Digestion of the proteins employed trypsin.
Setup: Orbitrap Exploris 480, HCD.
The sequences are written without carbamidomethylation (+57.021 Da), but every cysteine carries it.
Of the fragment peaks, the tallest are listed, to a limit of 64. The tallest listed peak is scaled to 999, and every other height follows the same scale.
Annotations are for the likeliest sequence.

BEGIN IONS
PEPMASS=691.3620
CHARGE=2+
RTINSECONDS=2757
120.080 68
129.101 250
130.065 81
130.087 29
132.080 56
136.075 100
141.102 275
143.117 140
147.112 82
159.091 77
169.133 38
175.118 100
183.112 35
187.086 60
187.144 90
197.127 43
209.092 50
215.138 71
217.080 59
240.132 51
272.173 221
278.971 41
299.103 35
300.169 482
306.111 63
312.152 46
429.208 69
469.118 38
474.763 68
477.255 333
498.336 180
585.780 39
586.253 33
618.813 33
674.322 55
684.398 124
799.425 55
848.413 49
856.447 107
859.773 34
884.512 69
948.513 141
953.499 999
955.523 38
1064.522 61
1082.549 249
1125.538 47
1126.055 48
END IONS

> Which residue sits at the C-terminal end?
Arginine, symbol R.

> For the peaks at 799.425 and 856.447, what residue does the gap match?
Spacing 57.022 -> glycine (G), residue mass 57.021.

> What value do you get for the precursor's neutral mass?
1380.709 Da [(m/z − 1.00728) × 2].

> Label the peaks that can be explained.
- 175.118: y1 +R
- 498.336: y4 +PLI
- 684.398: y6 +GE
- 799.425: y7 +N(+0.98)
- 856.447: y8 +G
- 953.499: y9 +P
- 477.255: y9(2+)
- 1082.549: y10 +E
- 300.169: b2 +LW
- 429.208: b3 +E
- 1064.522: y10-18
- 272.173: a2
- 159.091: Imm-W

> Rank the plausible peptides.
* LWEPGN(+0.98)GEPLIR, 0.99

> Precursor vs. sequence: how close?
Calc. m/z 691.3592, error +4.1 ppm.

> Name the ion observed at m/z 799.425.
The peak at m/z 799.425 is assigned to y7, which represents the last 7 residues (NGEPLIR), charge 1+.